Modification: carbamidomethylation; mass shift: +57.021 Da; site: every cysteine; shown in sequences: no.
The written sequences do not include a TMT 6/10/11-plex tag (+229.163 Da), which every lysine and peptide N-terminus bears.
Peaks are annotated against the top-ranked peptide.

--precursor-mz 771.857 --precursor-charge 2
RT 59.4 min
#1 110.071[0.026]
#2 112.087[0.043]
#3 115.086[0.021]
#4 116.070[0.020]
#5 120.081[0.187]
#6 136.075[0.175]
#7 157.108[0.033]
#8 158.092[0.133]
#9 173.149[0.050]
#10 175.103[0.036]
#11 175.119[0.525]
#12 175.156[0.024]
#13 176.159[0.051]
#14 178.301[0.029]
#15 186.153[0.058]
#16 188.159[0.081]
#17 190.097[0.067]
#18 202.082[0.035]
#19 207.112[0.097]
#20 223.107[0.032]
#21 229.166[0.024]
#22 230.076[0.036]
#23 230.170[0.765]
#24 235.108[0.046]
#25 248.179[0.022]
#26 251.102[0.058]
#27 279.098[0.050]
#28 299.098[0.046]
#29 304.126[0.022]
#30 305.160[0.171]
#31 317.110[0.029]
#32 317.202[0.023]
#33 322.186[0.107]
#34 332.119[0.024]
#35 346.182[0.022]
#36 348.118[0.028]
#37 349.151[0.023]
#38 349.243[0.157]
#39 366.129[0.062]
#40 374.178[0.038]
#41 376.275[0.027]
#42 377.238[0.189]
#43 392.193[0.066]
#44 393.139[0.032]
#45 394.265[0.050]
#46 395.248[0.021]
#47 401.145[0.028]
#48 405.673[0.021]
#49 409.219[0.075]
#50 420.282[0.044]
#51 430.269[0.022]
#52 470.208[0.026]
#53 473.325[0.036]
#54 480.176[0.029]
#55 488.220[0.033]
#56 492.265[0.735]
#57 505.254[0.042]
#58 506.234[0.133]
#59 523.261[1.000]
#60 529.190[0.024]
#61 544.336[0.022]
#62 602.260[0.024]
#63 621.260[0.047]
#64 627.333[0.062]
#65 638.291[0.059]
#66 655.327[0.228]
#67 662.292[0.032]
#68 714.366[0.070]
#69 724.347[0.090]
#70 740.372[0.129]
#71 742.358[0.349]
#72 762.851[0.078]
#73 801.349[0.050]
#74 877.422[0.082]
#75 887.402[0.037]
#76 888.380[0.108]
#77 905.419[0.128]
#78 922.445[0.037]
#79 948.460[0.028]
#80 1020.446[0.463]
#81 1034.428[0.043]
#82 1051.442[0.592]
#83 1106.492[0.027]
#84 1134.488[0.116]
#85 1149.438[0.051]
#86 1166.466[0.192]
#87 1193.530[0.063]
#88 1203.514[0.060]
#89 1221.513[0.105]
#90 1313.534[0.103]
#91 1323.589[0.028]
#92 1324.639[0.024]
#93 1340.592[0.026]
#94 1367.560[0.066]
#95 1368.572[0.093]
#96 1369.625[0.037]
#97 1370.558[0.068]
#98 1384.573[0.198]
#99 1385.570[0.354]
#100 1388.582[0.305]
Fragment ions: y1 175.119, y2 322.186, y3 409.219, y4 523.261, y5 638.291, y6 801.349, y7 888.380, y8 1051.442, y9 1166.466, b1 377.238, b2 492.265, b3 655.327, b4 742.358, b5 905.419, b6 1020.446, b7 1134.488, b8 1221.513, y1-H2O 157.108, y1-NH3 158.092, y2-NH3 305.160, y3-NH3 392.193, y4-H2O 505.254, y4-NH3 506.234, y5-NH3 621.260, y8-NH3 1034.428, y9-NH3 1149.438, b4-H2O 724.347, b5-H2O 887.402, b8-H2O 1203.514, a1 349.243, a3 627.333, a4 714.366, a5 877.422, a7 1106.492, a8 1193.530, precursor-H2O++ 762.851, NS internal 202.082, SF-CO internal 207.112, YS-CO internal 223.107, DN internal 230.076, SF internal 235.108, YS internal 251.102, DY internal 279.098, DNS-H2O internal 299.098, DNS internal 317.110, DYS-H2O internal 348.118, NSF internal 349.151, DYS internal 366.129, YDN internal 393.139, DYSY internal 529.190, imm(R-NH3) 112.087, imm(F) 120.081, imm(Y) 136.075, cleaved tag 230.170
Assignment: FDYSYDNSFR [0.99]
Mods: only the fixed ones
Chemical formula: C68[13C]4H96N15[15N]O22
Monoisotopic mass: 1541.6990 Da
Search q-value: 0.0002
Residues whose order the peaks leave open: none

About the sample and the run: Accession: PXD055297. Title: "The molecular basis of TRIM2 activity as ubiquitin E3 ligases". Species in the dataset: Homo sapiens and Mus musculus. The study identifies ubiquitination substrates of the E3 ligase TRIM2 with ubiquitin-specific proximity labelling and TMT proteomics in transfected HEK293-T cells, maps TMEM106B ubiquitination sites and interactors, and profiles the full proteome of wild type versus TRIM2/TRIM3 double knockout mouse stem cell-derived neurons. Lysis, reduction/alkylation, SP3 trypsin digestion, TMT isobaric labelling, pooling, offline high pH reversed-phase fractionation; nanoLC C18 with DDA on Orbitrap Fusion Lumos, positive mode. Conditions of this sample: method: TMT isobaric labelling, high pH reversed-phase fractionation, nanoLC-MS/MS DDA; fraction: fraction 10. Enzymatic digestion was performed using trypsin. For these spectra the fragmentation method was HCD.